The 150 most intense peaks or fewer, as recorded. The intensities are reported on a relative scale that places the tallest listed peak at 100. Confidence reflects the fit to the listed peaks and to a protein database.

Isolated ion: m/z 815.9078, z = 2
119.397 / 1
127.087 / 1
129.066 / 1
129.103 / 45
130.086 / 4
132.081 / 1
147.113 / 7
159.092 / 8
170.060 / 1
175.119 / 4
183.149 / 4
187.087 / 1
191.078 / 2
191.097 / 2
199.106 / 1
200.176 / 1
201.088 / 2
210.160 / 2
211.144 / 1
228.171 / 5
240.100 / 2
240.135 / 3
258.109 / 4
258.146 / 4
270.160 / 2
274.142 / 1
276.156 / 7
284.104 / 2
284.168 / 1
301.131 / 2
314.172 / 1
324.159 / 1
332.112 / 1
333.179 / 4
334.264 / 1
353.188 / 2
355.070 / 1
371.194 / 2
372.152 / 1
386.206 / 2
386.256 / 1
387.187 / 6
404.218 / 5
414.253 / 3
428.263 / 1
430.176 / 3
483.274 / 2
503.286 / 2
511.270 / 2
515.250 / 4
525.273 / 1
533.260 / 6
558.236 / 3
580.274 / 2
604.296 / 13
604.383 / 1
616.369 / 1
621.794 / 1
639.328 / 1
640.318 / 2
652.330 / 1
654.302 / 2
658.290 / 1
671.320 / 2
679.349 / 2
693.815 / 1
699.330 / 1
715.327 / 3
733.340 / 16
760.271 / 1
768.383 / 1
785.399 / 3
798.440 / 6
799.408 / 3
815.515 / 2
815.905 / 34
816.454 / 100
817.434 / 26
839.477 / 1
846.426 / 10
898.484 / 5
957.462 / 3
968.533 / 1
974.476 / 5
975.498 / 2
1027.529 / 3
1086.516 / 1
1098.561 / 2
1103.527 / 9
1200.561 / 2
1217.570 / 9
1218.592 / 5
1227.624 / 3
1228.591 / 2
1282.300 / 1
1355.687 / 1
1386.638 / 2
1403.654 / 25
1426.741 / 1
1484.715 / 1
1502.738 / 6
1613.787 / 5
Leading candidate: KVWNEQIEAEQEK, probability 99%
PTMs: none
Molecular formula: C71H111N19O25
Monoisotopic mass: 1629.7999 Da
Precursor error: +0.7 ppm
Backbone bonds with an ion: 12 of 12
Species: Streptomyces rimosus
Peak assignments: 147.113 y(1) | 276.156 y(2) | 404.218 y(3) | 533.260 y(4) | 604.296 y(5) | 733.340 y(6) | 846.426 y(7) | 974.476 y(8) | 1103.527 y(9) | 1217.570 y(10) | 1403.654 y(11) | 1502.738 y(12) | 228.171 b(2) | 414.253 b(3) | 785.399 b(6) | 898.484 b(7) | 1027.529 b(8) | 1098.561 b(9) | 1227.624 b(10) | 1355.687 b(11) | 1484.715 b(12) | 129.103 y(1)-H2O | 130.086 y(1)-NH3 | 258.146 y(2)-H2O | 386.206 y(3)-H2O | 387.187 y(3)-NH3 | 515.250 y(4)-H2O | 715.327 y(6)-H2O | 957.462 y(8)-NH3 | 1086.516 y(9)-NH3 | 1200.561 y(10)-NH3 | 1386.638 y(11)-NH3 | 693.815 y(11)-NH3++ | 210.160 b(2)-H2O | 211.144 b(2)-NH3 | 511.270 b(4)-NH3 | 639.328 b(5)-H2O | 640.318 b(5)-NH3 | 768.383 b(6)-NH3 | 200.176 a(2) | 386.256 a(3) | 201.088 int EA | 240.100 int EQ-H2O | 258.109 int EQ | 301.131 int WN | 314.172 int IEA | 371.194 int EQI | 372.152 int NEQ | 430.176 int WNE | 558.236 int WNEQ | 159.092 W immonium

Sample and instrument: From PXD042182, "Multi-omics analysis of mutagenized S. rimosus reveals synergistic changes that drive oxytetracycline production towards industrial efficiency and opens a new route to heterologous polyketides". Sample origin: Streptomyces rimosus subsp. rimosus. Conditions of this sample: material: cells. Cleaved with trypsin. Instrument of acquisition: Q Exactive HF. Processing: isotope clusters collapsed and converted to charge 1; other peaks left as measured.